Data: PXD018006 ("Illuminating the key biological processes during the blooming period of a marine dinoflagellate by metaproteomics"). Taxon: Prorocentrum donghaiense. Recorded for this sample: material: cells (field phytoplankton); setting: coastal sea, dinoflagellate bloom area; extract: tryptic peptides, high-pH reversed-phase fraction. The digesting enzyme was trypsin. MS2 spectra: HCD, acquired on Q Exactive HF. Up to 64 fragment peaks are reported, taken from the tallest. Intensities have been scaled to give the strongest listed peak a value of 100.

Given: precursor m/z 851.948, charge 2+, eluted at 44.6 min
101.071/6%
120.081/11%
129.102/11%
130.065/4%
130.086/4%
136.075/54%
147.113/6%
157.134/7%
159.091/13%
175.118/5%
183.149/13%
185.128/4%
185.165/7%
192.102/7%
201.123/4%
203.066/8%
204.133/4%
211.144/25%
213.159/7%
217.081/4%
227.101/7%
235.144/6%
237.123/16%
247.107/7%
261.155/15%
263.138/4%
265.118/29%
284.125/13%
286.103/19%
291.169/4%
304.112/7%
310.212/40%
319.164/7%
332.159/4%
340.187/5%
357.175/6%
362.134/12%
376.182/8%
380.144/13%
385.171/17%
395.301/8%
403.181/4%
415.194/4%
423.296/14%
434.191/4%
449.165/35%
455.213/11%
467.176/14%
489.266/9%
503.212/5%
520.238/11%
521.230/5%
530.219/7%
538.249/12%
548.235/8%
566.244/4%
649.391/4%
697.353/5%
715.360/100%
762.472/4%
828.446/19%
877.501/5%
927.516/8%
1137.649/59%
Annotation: 147.113 is y1+, 204.133 is y2+, 261.155 is y3+, 376.182 is y4+, 489.266 is y5+, 715.360 is y7+, 828.446 is y8+, 927.516 is y9+, 1137.649 is y11+, 265.118 is b2+, 380.144 is b3+, 467.176 is b4+, 566.244 is b5+, 129.102 is y1-H2O+, 130.086 is y1-NH3+, 697.353 is y7-H2O+, 247.107 is b2-H2O+, 362.134 is b3-H2O+, 449.165 is b4-H2O+, 548.235 is b5-H2O+, 237.123 is a2+, 538.249 is a5+, 183.149 is PL-CO internal, 185.165 is LV-CO internal, 203.066 is DS internal, 211.144 is PL internal, 213.159 is LV internal, 217.081 is TD internal, 227.101 is PE internal, 286.103 is TDS-H2O internal, 304.112 is TDS internal, 310.212 is VPL internal, 340.187 is IPE internal, 403.181 is TDSV internal, 423.296 is PLVI internal, 455.213 is PEIN[Deamidated] internal, 649.391 is PLVIPE internal, 136.075 is imm(Y)
Leading candidate: YTDSVPLVIPEIN[Deamidated]GGK
Estimated probability: 99%
Modified residues: deamidation on N13
Calculated mass: 1701.8825 Da
Intensity explained: 79%
Backbone bonds with an ion: 12 of 15
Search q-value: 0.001
Measured neutral mass: 1701.881 Da